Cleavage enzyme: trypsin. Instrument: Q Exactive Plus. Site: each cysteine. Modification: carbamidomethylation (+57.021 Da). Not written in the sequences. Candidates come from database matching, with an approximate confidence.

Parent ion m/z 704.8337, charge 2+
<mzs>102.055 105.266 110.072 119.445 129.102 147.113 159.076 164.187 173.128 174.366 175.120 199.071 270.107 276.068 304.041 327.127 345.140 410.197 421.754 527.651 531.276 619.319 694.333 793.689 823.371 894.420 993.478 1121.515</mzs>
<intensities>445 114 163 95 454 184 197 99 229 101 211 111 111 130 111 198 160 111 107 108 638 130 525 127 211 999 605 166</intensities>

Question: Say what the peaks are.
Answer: 147.113: y1 +K | 531.276: y5 | 694.333: y6 +Y | 823.371: y7 +E | 894.420: y8 +A | 993.478: y9 +V | 159.076: b2 +AS | 345.140: b4 +EG | 129.102: y1-H2O | 270.107: b3-H2O | 327.127: b4-H2O | 102.055: E immonium

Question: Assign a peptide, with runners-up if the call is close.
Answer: ASEGAVAEYPTGEK
Assignment confidence: 0.99